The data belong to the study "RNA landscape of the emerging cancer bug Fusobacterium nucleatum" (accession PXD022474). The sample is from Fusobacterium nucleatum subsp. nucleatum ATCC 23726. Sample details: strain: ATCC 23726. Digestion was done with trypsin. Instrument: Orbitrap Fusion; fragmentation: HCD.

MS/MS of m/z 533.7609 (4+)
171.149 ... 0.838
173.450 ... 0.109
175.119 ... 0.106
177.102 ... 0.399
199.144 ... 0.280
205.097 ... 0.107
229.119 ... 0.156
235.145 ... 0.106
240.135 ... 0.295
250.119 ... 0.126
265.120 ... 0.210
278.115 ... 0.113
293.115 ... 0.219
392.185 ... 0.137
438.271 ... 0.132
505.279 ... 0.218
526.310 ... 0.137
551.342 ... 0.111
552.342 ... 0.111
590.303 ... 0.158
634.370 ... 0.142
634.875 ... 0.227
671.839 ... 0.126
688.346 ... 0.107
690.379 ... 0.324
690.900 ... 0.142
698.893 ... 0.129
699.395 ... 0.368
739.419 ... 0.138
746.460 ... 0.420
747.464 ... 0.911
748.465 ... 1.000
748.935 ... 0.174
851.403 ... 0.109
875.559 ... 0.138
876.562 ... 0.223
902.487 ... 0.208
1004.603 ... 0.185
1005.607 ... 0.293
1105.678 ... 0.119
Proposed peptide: GFSAELNAYNYYNVHNKK
Reliability: highly likely, 90%
Calculated mass: 2131.0123 Da
Mass error: +1.0 ppm
Matched intensity: 13%
Bonds covered: 6 of 17
Protein match: Major outer membrane protein (HMPREF0397_1003, D5RCR8)
Residues: 233-250
Species: Fusobacterium nucleatum
Precursor neutral mass: 2131.014 Da
Cleavage: one end was not made by the enzyme
Order not shown by the fragments: G1-F2, S3-A8, N10-Y11, N13-V14, H15-K18
Identified fragments:
| m/z | ion |
|---|---|
| 177.102 | a2 |
| 205.097 | b2 |
| 526.310 | y4 |
| 590.303 | y9 2+ |
| 671.839 | y10 2+ |
| 739.419 | y6 |
| 902.487 | y7 |